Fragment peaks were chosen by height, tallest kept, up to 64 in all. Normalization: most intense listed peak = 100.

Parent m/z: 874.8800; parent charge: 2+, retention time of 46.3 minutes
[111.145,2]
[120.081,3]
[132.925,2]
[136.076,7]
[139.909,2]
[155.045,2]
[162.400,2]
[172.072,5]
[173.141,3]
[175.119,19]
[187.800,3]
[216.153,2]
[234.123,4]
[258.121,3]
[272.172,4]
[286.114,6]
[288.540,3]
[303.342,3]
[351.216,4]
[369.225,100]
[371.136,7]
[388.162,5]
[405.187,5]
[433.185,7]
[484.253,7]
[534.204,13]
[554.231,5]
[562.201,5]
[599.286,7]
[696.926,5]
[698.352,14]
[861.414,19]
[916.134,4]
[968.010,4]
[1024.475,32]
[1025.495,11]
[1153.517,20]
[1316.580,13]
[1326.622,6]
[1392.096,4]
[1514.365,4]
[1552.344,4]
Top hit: GNNFYEYYVDDPPR
Match confidence: 0.99
Molecular formula: C80H105N19O26 | Calculated monoisotopic mass: 1747.7478 Da | Error: -1.4 ppm | From protein: GTP cyclohydrolase 1 feedback regulatory protein (GCHFR, P30047) | Residues: 41-54 | Precursor neutral mass: 1747.745 Da
Labelled peaks:
120.08 imm. F
136.08 imm. Y
155.05 b2-NH3
172.07 b2
175.12 y1
258.12 a3
272.17 y2
286.11 b3
351.22 y3-H2O
369.23 y3
405.19 a4
433.19 b4
484.25 y4
599.29 y5
698.35 y6
861.41 y7
1024.48 y8
1153.52 y9
1316.58 y10

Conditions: Taxonomy: Homo sapiens. Fragmentation was done with HCD.